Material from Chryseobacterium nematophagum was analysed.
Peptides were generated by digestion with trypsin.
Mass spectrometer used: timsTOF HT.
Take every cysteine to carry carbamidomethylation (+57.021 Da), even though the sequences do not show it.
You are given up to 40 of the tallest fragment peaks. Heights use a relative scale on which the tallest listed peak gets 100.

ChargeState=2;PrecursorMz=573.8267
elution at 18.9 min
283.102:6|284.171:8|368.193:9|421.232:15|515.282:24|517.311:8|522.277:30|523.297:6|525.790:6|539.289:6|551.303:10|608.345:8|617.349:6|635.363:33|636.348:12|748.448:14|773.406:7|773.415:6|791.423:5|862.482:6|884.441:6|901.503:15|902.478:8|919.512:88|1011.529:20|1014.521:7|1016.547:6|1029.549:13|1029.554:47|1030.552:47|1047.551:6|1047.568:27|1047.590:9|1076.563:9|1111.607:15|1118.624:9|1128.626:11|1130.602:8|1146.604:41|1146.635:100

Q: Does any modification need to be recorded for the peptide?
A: The answer is no.

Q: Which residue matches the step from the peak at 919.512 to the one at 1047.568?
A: Observed difference: 128.056. Matching residue: glutamine (Q). Residue mass: 128.059.

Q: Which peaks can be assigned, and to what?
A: y2 (284.171); y3 (421.232); y9-H2O++ (515.282); y4 (522.277); b6-NH3 (608.345); y5-H2O (617.349); y5 (635.363); y6 (748.448); y7 (862.482); y8-H2O (901.503); y8-NH3 (902.478); y8 (919.512); y9-H2O (1029.554); y9-NH3 (1030.552); y9 (1047.568); parent (1146.635)

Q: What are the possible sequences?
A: VQGNLLTHHK, probability 99%

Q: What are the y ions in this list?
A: y2, y3, y4, y5, y6, y7, y8 and y9.